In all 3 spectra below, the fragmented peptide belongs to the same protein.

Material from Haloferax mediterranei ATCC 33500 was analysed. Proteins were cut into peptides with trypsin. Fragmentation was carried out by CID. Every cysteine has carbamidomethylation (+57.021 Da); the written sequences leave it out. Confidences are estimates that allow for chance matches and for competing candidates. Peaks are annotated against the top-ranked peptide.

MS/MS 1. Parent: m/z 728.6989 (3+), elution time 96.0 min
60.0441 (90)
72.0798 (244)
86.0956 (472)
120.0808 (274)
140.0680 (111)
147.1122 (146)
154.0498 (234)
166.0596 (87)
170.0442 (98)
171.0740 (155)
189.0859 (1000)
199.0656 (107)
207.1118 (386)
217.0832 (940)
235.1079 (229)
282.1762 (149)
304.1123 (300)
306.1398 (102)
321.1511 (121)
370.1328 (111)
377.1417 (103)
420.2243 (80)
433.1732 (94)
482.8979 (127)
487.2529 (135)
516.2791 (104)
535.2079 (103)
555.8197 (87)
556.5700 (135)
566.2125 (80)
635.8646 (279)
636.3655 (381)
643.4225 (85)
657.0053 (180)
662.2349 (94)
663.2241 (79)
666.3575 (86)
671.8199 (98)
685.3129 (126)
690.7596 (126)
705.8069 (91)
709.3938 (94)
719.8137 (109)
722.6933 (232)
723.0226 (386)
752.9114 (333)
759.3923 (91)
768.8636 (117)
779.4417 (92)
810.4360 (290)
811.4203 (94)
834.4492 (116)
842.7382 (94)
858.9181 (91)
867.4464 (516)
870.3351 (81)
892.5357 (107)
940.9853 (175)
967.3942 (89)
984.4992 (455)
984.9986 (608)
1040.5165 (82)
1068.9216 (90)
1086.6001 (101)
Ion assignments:
666.3575,y6
779.4417,y7
892.5357,y8
1086.6001,y10
635.8646,y12 2+
709.3938,y13 2+
752.9114,y14 2+
810.4360,y15 2+
867.4464,y16 2+
940.9853,y17 2+
984.4992,y18 2+
217.0832,b2
304.1123,b3
321.1511,y2-NH3
420.2243,y3-NH3
1040.5165,y19-NH3 2+
433.1732,b4-H2O
662.2349,b6-H2O
663.2241,b6-NH3
967.3942,b9-H2O
60.0441,a1
189.0859,a2
722.6933,prec-H2O 3+
723.0226,prec-NH3 3+
207.1118,int. SF-CO
235.1079,int. SF
377.1417,int. FND
72.0798,imm. V
86.0956,imm. L/I
120.0808,imm. F
636.3655,y12 2+ isotope
984.9986,y18 2+ isotope
Call: SESFNDSFALGHLLGATVYR - firm, 99%

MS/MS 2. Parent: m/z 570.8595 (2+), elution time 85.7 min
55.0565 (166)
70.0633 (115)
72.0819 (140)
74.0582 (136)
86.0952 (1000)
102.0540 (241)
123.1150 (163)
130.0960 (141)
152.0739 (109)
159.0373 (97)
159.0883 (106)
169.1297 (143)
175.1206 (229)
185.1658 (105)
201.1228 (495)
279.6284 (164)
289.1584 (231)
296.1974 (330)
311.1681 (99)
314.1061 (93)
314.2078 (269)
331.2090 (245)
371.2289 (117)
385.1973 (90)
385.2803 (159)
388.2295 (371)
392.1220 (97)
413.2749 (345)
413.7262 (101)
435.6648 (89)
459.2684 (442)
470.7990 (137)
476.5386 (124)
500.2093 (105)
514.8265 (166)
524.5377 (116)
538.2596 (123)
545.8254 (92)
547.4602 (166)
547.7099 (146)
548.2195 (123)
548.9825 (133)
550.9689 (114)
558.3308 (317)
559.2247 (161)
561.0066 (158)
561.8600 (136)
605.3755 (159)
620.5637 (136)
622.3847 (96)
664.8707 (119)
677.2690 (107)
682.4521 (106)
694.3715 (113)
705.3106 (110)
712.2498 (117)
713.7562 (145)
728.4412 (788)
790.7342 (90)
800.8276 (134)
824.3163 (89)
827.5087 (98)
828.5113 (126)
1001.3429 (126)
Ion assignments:
175.1206,y1
331.2090,y3
388.2295,y4
459.2684,y5
558.3308,y6
728.4412,y8
827.5087,y9
470.7990,y10 2+
201.1228,b2
314.2078,b3
413.2749,b4
682.4521,b7
296.1974,b3-H2O
385.2803,a4
561.8600,prec-H2O 2+
72.0819,imm. V
86.0952,imm. L/I
Call: LSLVGLVAGGVR - firm, 99%

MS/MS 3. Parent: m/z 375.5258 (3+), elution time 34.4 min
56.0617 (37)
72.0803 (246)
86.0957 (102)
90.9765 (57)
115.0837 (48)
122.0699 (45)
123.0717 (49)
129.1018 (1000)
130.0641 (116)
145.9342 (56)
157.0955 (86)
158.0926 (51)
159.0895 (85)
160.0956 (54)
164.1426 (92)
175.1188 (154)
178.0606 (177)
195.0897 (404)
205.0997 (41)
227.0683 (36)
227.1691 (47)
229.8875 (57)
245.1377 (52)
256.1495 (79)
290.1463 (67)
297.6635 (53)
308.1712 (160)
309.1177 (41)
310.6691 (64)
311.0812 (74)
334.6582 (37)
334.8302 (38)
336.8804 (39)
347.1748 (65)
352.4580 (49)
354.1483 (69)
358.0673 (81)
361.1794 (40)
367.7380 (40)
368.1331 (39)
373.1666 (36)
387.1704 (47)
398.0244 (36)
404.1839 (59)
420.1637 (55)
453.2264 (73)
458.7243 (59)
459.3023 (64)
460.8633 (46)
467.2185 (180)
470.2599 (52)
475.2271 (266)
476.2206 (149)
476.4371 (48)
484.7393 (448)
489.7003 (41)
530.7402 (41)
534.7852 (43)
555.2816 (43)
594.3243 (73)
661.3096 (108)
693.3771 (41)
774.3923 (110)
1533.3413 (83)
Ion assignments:
175.1188,y1
290.1463,y2
404.1839,y3
475.2271,y4
661.3096,y5
774.3923,y6
484.7393,y8 2+
157.0955,b2
158.0926,y1-NH3
476.2206,y8-NH3 2+
467.2185,b9-NH3 2+
129.1018,a2
195.0897,int. GH
308.1712,int. GHL
72.0803,imm. V
86.0957,imm. L/I
159.0895,imm. W
Call: GVGHLWANDR - firm, 99%

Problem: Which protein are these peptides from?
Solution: DUF8097 domain-containing protein (BM92_00990, M0J9U5).

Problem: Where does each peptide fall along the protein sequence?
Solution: LSLVGLVAGGVR (42-53), GVGHLWANDR (54-63), SESFNDSFALGHLLGATVYR (93-112).

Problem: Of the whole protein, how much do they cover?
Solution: 42 of the 126 residues, or 33%.